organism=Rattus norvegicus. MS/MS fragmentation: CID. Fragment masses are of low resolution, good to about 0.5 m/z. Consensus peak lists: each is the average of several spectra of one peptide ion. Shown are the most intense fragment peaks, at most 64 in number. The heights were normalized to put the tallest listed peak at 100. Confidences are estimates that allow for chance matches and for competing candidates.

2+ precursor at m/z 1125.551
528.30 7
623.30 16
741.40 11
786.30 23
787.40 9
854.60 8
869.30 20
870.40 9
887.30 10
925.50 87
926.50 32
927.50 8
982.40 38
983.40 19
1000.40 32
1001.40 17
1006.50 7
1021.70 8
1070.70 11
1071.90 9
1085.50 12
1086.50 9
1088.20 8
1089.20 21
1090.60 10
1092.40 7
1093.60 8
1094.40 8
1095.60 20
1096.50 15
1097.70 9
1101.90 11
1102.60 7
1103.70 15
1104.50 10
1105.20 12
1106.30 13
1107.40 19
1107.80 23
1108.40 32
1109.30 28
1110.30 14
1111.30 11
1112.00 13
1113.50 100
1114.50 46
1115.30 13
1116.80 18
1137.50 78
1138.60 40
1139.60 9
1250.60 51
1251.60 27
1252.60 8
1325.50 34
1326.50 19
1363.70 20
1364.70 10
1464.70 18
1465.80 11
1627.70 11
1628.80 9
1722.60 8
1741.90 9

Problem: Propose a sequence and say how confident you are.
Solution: {"Q(-17.03)PYHNYTLLPDALNVEHSR": 0.99}

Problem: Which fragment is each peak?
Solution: y4 = 528.30 | b5 = 623.30 | y6 = 741.40 | b6 = 786.30 | b6 isotope = 787.40 | b7-18 = 869.30 | b7-18 isotope = 870.40 | b7 = 887.30 | y8 = 925.50 | y8 isotope = 926.50 | b8-18 = 982.40 | b8 = 1000.40 | b8 isotope = 1001.40 | y17^2+ = 1021.70 | a9 = 1085.50 | b9 = 1113.50 | b9 isotope = 1114.50 | p-18^2+ = 1116.80 | y10 = 1137.50 | y10 isotope = 1138.60 | y11 = 1250.60 | y11 isotope = 1251.60 | b11 = 1325.50 | b11 isotope = 1326.50 | y12 = 1363.70 | y12 isotope = 1364.70 | y13 = 1464.70 | y13 isotope = 1465.80 | y14 = 1627.70 | y14 isotope = 1628.80 | y15 = 1741.90

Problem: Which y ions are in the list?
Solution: y4, y6, y8, y10, y11, y12, y13, y14, y15 and y17.